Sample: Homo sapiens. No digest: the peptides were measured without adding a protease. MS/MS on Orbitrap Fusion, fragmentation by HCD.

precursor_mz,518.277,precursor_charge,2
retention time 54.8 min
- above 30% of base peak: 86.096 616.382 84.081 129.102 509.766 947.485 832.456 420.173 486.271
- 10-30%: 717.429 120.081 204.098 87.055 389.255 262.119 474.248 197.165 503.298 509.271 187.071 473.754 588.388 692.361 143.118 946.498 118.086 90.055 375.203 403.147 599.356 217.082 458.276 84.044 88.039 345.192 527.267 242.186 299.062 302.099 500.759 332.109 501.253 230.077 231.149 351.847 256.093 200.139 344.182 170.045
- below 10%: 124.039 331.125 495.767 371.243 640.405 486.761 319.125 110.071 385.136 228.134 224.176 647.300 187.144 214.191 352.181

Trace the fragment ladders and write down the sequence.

The 2+ precursor at m/z 518.277 corresponds to a neutral mass of 1034.539 Da.

y series (read from the C-terminus; start 19.018, water plus a proton):
y1 90.055: +71.037 = A
y2 204.098: +114.043 = N
y3 319.125: +115.027 = D
y4 420.173: +101.048 = T
y6 647.300: +227.127 = a gap that could be A + R, or L/I + N, or Q + V
Step from the last y ion to MH+: 388.25 = a gap that this step does not resolve

b ions: N-terminus first, starting mass one proton (1.007):
b2 242.186: +241.179 = a gap that could be K + L/I
b3 389.255: +147.069 = F
b4 503.298: +114.043 = N
b5 616.382: +113.084 = L/I
b6 717.429: +101.047 = T
b7 832.456: +115.027 = D
b8 946.498: +114.042 = N
Last b ion to MH+ minus water: 71.04 = A

These singly charged ions give only part of the sequence: <241.179>FNLTDNA. Any L could be I.

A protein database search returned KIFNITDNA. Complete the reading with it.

241.179: KI, 241.179 by calculation
The whole peptide comes to 1034.540 Da, against 1034.539 measured.

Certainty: very strong, 99%
Fragment ions: y1 (90.055), y2 (204.098), y3 (319.125), y4 (420.173), y6 (647.300), b2 (242.186), b3 (389.255), b4 (503.298), b5 (616.382), b6 (717.429), b7 (832.456), b8 (946.498), b8^2+ (473.754), y2-NH3 (187.071), y3-NH3 (302.099), y4-NH3 (403.147), b2-H2O (224.176), b3-H2O (371.243), b4-NH3 (486.271), b5-NH3 (599.356), a2 (214.191), a5 (588.388), precursor-H2O^2+ (509.271), precursor-NH3^2+ (509.766), internal-NI-CO (200.139), internal-TD (217.082), internal-NI (228.134), internal-DN (230.077), internal-FN (262.119), internal-TDN (331.125), internal-IFN (375.203), Imm-K-NH3 (84.081), Imm-L/I (86.096), Imm-N (87.055), Imm-D (88.039), Imm-F (120.081)